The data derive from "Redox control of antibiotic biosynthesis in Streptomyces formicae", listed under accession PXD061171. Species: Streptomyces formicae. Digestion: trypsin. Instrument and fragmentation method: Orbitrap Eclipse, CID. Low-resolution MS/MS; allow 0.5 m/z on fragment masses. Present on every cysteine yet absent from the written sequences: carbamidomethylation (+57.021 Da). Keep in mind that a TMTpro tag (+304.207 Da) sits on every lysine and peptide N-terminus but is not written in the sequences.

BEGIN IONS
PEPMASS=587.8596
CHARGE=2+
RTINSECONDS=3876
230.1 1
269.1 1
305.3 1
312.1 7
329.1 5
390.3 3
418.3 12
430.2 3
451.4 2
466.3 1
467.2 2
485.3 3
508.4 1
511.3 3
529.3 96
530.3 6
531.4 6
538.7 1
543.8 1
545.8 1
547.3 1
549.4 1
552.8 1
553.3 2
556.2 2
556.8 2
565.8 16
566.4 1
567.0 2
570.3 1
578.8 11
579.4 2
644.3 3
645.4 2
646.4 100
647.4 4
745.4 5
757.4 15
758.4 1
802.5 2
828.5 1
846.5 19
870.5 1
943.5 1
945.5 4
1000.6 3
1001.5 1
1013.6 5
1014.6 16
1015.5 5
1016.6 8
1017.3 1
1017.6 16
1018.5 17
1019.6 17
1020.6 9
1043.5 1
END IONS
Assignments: {"329.1": "y3+", "430.2": "y4+", "529.3": "y5+", "644.3": "y6+", "757.4": "y7+", "418.3": "b1+", "531.4": "b2+", "646.4": "b3+", "745.4": "b4+", "846.5": "b5+", "1000.6": "b7+", "312.1": "y3-NH3+", "511.3": "y5-H2O+", "390.3": "a1+", "578.8": "prec-H2O++", "530.3": "y5+ iso1", "645.4": "y6+ iso1", "647.4": "b3+ iso1", "758.4": "y7+ iso1", "1001.5": "b7+ iso1"}
Best hit: IIDVTPGR
Confidence: near certain, 99%
Mods: only the fixed ones
Bonds covered: 6 of 7
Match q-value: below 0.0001